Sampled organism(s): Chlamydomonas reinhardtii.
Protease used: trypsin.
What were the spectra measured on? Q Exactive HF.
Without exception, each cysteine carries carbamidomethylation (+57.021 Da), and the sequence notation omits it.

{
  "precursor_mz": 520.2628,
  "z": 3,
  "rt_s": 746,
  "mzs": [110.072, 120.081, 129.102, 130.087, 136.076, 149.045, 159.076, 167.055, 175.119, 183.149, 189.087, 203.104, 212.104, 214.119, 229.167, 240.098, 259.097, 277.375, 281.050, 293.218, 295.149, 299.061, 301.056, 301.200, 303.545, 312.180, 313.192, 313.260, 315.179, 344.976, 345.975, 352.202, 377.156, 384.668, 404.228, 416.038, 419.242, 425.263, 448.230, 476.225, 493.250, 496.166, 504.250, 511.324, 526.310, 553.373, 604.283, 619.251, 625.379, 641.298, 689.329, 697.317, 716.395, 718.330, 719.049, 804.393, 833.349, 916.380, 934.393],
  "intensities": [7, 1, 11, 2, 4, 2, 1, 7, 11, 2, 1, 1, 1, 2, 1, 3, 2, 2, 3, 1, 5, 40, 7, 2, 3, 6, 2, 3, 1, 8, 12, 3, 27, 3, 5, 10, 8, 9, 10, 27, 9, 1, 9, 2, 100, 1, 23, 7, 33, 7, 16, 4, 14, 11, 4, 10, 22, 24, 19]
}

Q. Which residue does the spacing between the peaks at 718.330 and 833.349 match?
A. Gap: 115.019 | Match: aspartate (D) | Residue mass: 115.027

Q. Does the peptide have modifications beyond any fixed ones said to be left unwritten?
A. Yes. What should be reported: cyclisation to pyroglutamate on the N-terminus.

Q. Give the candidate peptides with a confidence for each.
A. [-17.0265]-QQHVQNDTVTLHR - very high

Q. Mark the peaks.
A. 175.119 (y1), 312.180 (y2), 425.263 (y3), 526.310 (y4), 625.379 (y5), 313.192 (y5(2+)), 240.098 (b2), 377.156 (b3), 476.225 (b4), 604.283 (b5), 718.330 (b6), 833.349 (b7), 934.393 (b8), 295.149 (y2-NH3), 916.380 (b8-H2O), 212.104 (a2), 448.230 (a4), 493.250 (internal QHVQ), 110.072 (immonium H)